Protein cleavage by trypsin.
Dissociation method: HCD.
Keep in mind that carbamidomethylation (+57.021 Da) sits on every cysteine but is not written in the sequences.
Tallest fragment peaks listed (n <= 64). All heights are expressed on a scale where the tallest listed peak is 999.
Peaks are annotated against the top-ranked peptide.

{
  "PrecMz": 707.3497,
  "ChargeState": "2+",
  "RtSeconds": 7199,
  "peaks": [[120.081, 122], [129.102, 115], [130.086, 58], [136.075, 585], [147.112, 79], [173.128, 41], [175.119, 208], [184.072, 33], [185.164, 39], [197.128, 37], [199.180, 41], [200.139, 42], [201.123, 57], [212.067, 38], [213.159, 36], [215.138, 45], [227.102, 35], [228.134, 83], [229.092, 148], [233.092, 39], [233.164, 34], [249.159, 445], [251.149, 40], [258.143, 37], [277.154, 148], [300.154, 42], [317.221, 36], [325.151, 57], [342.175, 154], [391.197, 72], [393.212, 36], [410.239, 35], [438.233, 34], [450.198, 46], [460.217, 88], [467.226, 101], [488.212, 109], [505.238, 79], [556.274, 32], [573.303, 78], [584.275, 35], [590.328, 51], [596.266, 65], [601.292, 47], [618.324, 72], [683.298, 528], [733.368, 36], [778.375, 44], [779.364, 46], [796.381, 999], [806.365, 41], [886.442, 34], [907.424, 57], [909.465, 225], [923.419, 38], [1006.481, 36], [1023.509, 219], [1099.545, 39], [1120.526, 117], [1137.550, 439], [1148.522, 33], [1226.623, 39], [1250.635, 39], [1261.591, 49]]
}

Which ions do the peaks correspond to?
796.38 (y6) | 136.08 (immonium Y) | 683.30 (y5) | 249.16 (a2) | 1137.55 (y9) | 909.47 (y7) | 1023.51 (y8) | 175.12 (y1) | 342.18 (int. LNN) | 277.15 (b2) | 229.09 (int. NN) | 1120.53 (y9-NH3) | 488.21 (b4-NH3) | 467.23 (y3) | 228.13 (int. LN) | 505.24 (b4) | 391.20 (b3) | 618.32 (b5) | 596.27 (y4) | 201.12 (int. IS) | 590.33 (a5) | 601.29 (b5-NH3) | 450.20 (y3-NH3) | 778.38 (y6-H2O) | 200.14 (int. LN-CO) | 173.13 (int. IS-CO) | 1250.64 (y10) | 1006.48 (y8-NH3)

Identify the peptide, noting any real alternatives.
YLNNIISEYER [confident, 99%]

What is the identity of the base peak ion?
That's y6 at m/z 796.381, in other words the last 6 residues (ISEYER), charge 1+.